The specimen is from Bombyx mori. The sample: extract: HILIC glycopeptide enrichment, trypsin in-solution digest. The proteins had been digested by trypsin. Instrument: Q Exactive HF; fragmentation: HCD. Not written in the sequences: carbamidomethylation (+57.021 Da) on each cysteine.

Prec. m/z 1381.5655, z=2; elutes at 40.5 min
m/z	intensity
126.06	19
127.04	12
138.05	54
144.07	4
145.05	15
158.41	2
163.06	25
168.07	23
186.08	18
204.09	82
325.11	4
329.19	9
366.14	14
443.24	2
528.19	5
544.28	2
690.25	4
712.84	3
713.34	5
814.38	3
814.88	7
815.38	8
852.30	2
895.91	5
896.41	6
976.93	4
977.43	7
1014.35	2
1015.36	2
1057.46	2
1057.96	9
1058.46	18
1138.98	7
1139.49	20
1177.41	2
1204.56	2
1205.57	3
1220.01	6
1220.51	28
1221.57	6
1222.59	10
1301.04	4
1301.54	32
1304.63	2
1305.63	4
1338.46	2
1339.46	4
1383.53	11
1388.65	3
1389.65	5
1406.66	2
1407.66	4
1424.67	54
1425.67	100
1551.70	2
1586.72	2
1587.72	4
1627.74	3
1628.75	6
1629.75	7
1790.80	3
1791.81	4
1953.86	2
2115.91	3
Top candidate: LGEYN(HexNAc2Hex7)TTNPGR
Match probability: 90%
Theoretical neutral mass: 2761.1071 Da
Mass error: +3.4 ppm
Share of listed intensity explained: 39%
Bond coverage: 3 of 10
Neutral mass: 2761.116 Da
Annotated peaks: 204.09 is ox HexNAc, 138.05 is ox HexNAc fragment, 1424.67 is Y1+, 168.07 is ox HexNAc-2H2O, 186.08 is ox HexNAc-H2O, 366.14 is ox HexHexNAc, 329.19 is y3+, 1221.57 is Y0+, 528.19 is ox Hex2HexNAc, 144.07 is ox HexNAc fragment, 814.38 is Y2++, 1627.74 is Y2+, 712.84 is Y1++, 544.28 is y5+, 1057.46 is Y5++, 443.24 is y4+